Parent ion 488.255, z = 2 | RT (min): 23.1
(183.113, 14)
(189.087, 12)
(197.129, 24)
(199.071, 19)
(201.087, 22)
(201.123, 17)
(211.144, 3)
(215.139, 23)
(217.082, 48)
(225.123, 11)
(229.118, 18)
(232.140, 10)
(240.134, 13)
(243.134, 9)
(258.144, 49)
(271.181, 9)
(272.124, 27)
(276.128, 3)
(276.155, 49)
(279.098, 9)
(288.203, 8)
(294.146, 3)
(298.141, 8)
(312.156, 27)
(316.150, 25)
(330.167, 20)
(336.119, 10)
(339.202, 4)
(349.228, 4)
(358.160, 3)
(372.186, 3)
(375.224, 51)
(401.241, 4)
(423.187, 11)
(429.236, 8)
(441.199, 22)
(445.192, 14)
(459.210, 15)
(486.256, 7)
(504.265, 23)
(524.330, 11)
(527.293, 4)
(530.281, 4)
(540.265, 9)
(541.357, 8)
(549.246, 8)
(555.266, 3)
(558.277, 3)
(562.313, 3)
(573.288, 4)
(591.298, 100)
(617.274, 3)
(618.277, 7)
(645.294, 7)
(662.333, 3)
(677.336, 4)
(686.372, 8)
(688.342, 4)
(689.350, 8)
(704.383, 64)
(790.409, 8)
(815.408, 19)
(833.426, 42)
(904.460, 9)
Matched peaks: 276.155 [y2]; 375.224 [y3]; 504.265 [y4]; 591.298 [y5]; 704.383 [y6]; 833.426 [y7]; 904.460 [y8]; 272.124 [b3]; 258.144 [y2-H2O]; 486.256 [y4-H2O]; 573.288 [y5-H2O]; 686.372 [y6-H2O]; 815.408 [y7-H2O]; 183.113 [int(LS-H2O)]; 189.087 [int(SE-CO)]; 199.071 [int(SE-H2O)]; 201.087 [int(AE)]; 201.123 [int(LS)]; 215.139 [int(EL-CO)]; 217.082 [int(SE)]; 225.123 [int(EL-H2O)]; 229.118 [int(EV)]; 243.134 [int(EL)]; 298.141 [int(SEV-H2O)]; 312.156 [int(ELS-H2O)]; 316.150 [int(SEV)]; 330.167 [int(ELS)]; 358.160 [int(EVE)]; 429.236 [int(LSEV)]; 445.192 [int(SEVE)]; 459.210 [int(ELSE)]
Sequence: AAELSEVEK
Conf.: 0.99
Chemical formula: C41H70N10O17
Share of listed intensity explained: 76%
Backbone bonds with an ion: 7 of 8
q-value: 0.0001
Protein's organism: Leishmania mexicana
Neutral mass: 974.495 Da
Order not shown by the fragments: E8-K9

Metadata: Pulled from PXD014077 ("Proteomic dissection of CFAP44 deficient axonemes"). The sample originates from Leishmania mexicana MHOM/GT/2001/U1103. Conditions of this sample: strain: MHOM/GT/2001/U1103 Cas9 T7; material: flagellar skeletons (axonemes) of promastigotes; genotype: parental (Cas9 T7); extract: detergent- and salt-insoluble flagellar skeleton fraction. Proteolysis: trypsin. Precursors were fragmented using HCD; instrument: Q Exactive.